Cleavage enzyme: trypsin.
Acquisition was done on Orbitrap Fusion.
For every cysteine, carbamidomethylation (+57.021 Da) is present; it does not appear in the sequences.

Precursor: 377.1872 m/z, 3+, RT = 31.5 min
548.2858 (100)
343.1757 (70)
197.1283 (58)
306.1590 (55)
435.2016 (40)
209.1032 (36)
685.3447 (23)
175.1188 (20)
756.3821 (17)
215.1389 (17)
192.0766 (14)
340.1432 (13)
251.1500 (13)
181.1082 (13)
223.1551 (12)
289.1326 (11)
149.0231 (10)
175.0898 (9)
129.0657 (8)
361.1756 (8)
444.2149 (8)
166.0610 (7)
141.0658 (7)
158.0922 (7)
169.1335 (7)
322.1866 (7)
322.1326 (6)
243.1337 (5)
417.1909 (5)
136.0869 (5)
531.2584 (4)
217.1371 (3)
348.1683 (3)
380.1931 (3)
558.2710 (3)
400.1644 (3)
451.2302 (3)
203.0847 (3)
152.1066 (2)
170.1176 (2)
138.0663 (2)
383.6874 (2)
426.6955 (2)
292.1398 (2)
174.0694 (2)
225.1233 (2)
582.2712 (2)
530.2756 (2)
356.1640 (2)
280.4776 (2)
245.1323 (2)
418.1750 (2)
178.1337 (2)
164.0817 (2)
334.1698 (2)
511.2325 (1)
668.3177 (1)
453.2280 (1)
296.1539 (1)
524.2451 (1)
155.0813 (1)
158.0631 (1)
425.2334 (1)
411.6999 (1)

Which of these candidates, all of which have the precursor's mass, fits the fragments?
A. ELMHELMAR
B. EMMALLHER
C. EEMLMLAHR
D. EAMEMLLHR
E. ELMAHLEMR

It is E, ELMAHLEMR.

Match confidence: 99%
Peak identities: 548.2858 y4 | 343.1757 y5++ | 306.1590 y2 | 435.2016 y3 | 209.1032 internal-AH | 685.3447 y5 | 175.1188 y1 | 756.3821 y6 | 215.1389 a2 | 340.1432 internal-MAH | 251.1500 internal-HL | 181.1082 internal-AH-CO | 223.1551 internal-HL-CO | 289.1326 y2-NH3 | 175.0898 internal-MA-CO | 444.2149 y7++ | 158.0922 y1-NH3 | 322.1866 internal-AHL | 243.1337 b2 | 417.1909 y3-H2O | 531.2584 y4-NH3 | 217.1371 internal-LM-CO | 380.1931 internal-HLE | 451.2302 internal-AHLE | 203.0847 internal-MA | 225.1233 b2-H2O | 582.2712 b5 | 530.2756 y4-H2O | 356.1640 b3-H2O | 245.1323 internal-LM | 418.1750 y3-NH3 | 334.1698 y5-H2O++ | 511.2325 internal-HLEM | 668.3177 y5-NH3 | 453.2280 internal-LMAH